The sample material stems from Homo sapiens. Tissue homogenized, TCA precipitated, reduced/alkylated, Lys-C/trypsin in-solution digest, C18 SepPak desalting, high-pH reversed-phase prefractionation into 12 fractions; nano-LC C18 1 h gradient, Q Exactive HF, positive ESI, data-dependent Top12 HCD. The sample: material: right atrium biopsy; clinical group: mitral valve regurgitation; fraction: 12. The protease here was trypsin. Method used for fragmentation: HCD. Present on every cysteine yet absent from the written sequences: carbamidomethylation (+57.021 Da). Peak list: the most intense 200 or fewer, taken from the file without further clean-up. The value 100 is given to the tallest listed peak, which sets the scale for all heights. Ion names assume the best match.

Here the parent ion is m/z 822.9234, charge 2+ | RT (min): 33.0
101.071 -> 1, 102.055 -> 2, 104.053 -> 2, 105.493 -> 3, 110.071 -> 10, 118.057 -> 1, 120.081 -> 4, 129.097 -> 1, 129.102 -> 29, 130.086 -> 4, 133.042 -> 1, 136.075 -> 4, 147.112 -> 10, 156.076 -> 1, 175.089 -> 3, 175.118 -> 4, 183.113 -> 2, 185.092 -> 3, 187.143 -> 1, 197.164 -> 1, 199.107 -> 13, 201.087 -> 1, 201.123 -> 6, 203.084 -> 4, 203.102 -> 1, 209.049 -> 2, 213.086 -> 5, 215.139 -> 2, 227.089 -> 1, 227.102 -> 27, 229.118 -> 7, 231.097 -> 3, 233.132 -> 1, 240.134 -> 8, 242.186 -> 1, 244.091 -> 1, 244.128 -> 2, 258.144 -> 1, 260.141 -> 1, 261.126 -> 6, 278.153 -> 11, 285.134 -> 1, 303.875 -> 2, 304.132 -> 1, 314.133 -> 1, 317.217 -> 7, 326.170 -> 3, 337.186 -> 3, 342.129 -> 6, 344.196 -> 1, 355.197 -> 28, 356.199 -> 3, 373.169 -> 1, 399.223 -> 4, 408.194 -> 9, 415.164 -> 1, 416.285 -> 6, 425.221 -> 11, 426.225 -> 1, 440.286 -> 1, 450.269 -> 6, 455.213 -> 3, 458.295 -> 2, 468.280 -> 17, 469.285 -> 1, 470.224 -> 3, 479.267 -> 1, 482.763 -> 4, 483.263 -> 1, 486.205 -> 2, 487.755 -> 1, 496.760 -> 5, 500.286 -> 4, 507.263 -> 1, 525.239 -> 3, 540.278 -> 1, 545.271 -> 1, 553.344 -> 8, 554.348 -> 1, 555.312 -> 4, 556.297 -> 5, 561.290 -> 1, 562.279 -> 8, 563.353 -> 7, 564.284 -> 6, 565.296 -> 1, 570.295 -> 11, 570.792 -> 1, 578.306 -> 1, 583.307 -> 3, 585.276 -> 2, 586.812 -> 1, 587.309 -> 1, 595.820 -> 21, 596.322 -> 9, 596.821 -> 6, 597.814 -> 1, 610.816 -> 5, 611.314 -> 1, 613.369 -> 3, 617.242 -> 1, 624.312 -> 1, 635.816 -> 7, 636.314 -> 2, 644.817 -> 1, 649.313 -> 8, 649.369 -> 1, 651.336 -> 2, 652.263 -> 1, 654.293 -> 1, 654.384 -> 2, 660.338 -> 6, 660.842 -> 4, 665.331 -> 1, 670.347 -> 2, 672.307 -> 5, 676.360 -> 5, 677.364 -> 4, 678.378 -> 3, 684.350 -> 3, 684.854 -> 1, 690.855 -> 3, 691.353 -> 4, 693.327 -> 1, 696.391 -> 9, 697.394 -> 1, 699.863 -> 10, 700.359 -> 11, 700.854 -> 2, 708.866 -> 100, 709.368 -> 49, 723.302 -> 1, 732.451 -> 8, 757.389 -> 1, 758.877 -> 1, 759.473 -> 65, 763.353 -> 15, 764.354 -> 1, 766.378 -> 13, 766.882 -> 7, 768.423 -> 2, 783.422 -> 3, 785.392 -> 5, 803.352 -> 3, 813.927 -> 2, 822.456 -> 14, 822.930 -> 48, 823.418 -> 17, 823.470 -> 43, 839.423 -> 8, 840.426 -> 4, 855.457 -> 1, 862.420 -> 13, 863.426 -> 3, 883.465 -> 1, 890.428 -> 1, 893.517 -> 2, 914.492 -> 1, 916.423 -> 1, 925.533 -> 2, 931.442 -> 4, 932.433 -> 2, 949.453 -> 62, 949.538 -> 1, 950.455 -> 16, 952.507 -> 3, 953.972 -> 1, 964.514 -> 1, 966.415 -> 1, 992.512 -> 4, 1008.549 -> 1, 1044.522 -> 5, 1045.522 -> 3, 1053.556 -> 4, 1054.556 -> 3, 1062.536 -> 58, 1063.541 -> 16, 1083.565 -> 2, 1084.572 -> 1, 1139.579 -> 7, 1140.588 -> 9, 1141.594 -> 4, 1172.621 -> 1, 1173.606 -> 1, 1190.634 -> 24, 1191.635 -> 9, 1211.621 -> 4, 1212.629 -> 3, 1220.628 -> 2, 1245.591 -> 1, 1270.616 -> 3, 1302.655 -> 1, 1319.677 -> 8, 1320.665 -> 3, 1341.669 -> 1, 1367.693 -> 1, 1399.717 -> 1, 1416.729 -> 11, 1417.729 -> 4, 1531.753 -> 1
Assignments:
147.112: y_1 +K
278.153: y_2 +M
425.221: y_3 +F
562.279: y_4 +H
649.313: y_5 +S
763.353: y_6 +N
862.420: y_7 +V
949.453: y_8 +S
1062.536: y_9 +L
1190.634: y_10 +K
595.820: y_10^2+
1319.677: y_11 +E
660.338: y_11^2+
1416.729: y_12 +P
708.866: y_12^2+
1531.753: y_13 +D
766.378: y_13^2+
229.118: b_2 +ID
326.170: b_3 +P
455.213: b_4 +E
583.307: b_5 +K
696.391: b_6 +L
783.422: b_7 +S
1083.565: b_10 +VNS
1220.628: b_11 +H
610.816: b_11^2+
1367.693: b_12 +F
684.350: b_12^2+
129.102: y_1-H2O
130.086: y_1-NH3
260.141: y_2-H2O
261.126: y_2-NH3
408.194: y_3-NH3
931.442: y_8-H2O
932.433: y_8-NH3
1044.522: y_9-H2O
1172.621: y_10-H2O
1173.606: y_10-NH3
586.812: y_10-H2O^2+
587.309: y_10-NH3^2+
1302.655: y_11-NH3
651.336: y_11-H2O^2+
699.863: y_12-H2O^2+
700.359: y_12-NH3^2+
565.296: b_5-H2O
678.378: b_6-H2O
201.123: a_2
555.312: a_5
185.092: internal DP-CO
199.107: internal PE-CO
213.086: internal DP
227.102: internal PE
240.134: internal EK-H2O
242.186: internal KL
258.144: internal EK
285.134: internal HF
337.186: internal PEK-H2O
342.129: internal DPE
355.197: internal PEK
468.280: internal PEKL
470.224: internal DPEK
486.205: internal NSHF
654.384: internal PEKLSV
102.055: imm E
104.053: imm M
110.071: imm H
120.081: imm F
356.199: internal PEK 13C
426.225: y_3 13C
469.285: internal PEKL 13C
596.322: y_10^2+ 13C
596.821: y_10^2+ 13C2
611.314: b_11^2+ 13C
660.842: y_11^2+ 13C
684.854: b_12^2+ 13C
697.394: b_6 13C
700.854: y_12-NH3^2+ 13C
709.368: y_12^2+ 13C
764.354: y_6 13C
766.882: y_13^2+ 13C
863.426: y_7 13C
950.455: y_8 13C
1045.522: y_9-H2O 13C
1063.541: y_9 13C
1084.572: b_10 13C
1191.635: y_10 13C
1417.729: y_12 13C
Peptide candidates:
1. IDPEKLSVNSHFMK	0.99
Modifications: none
Chemical formula: C73H117N19O22S
Calculated monoisotopic mass: 1643.8341 Da
Precursor error: -1.1 ppm
Explained intensity: 63%
Backbone bonds with an ion: 13 of 13
Protein match: Acyl carrier protein, mitochondrial (NDUFAB1, O14561)
Observed mass: 1643.832 Da
Residues whose order the peaks leave open: none